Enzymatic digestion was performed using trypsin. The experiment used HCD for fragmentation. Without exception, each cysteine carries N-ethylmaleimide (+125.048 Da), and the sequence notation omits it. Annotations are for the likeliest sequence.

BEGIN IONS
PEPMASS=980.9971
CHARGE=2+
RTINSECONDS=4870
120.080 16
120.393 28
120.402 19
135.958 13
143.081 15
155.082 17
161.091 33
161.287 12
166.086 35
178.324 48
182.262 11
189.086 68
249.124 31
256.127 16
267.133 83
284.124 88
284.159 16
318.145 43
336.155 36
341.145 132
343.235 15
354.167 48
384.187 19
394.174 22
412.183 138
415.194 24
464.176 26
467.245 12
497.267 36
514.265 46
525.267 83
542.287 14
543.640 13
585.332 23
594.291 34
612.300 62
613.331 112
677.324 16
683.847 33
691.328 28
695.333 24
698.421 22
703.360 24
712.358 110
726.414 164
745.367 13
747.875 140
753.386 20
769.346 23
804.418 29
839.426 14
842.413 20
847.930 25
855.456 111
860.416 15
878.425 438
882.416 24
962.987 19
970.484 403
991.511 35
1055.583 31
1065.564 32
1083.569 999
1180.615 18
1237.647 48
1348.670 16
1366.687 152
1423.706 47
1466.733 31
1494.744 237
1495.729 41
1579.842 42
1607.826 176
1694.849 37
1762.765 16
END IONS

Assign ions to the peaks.
166.09 y1
267.13 y2
354.17 y3
467.25 y4
878.43 y9
991.51 y10
1348.67 y13
415.19 b3
514.27 b4
613.33 b5
726.41 b6
855.46 b7
970.48 b8
1083.57 b9
542.29 b9++
1180.62 b10
1237.65 b11
1366.69 b12
683.85 b12++
1423.71 b13
712.36 b13++
1494.74 b14
747.88 b14++
1607.83 b15
804.42 b15++
1694.85 b16
847.93 b16++
249.12 y2-H2O
336.16 y3-H2O
860.42 y9-H2O
1065.56 b9-H2O
839.43 b16-NH3++
585.33 a5
698.42 a6
1579.84 a15
155.08 int. PG
161.09 int. ST-CO
189.09 int. ST
284.12 int. PGE
341.15 int. PGEG
412.18 int. PGEGA
525.27 int. PGEGAI
120.08 F immonium

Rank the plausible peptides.
REEVVIEDLPGEGAISTF
Confidence in the match: very high

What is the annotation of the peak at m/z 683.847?
m/z 683.847 corresponds to b12++, i.e. the first 12 residues (REEVVIEDLPGE), charge 2+.

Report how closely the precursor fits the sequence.
That is an error of +0.4 ppm, since the calculated m/z is 980.9967.